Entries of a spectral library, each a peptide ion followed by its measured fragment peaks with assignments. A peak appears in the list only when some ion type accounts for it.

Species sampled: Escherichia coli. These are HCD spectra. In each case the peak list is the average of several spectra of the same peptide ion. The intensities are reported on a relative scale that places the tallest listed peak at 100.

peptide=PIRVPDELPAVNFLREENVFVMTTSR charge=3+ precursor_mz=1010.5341
mz:211.144 int:12 [b2+]
mz:213.086 int:8 [int PD]
mz:350.219 int:17 [b3-NH3+]
mz:367.244 int:28 [b3+]
mz:466.315 int:14 [b4+]
mz:578.252 int:15 [y5-NH3+]
mz:678.396 int:72 [b6+]
mz:694.359 int:8 [y6+]
mz:807.436 int:22 [b7+]
mz:841.423 int:13 [y7+]
mz:859.493 int:10 [b15++]
mz:920.525 int:14 [b8+]
mz:940.490 int:21 [y8+]
mz:988.541 int:18 [b17++]
mz:998.023 int:42 [y17-H2O++]
mz:1004.540 int:41 [prec-H2O+++]
mz:1004.863 int:88 [prec-NH3+++]
mz:1045.551 int:11 [b18++]
mz:1054.533 int:19 [y9+]
mz:1055.539 int:20 [y18++]
mz:1095.085 int:12 [b19++]
mz:1112.084 int:28 [y19++]
mz:1168.616 int:22 [b20++]
mz:1176.609 int:100 [y20++]
mz:1183.574 int:12 [y10+]
mz:1218.155 int:14 [b21++]
mz:1282.652 int:76 [y22++]
mz:1312.627 int:15 [y11+]
mz:1313.613 int:9 [y11+ M+1]
mz:1332.182 int:36 [y23++]
Chance of being right: 99%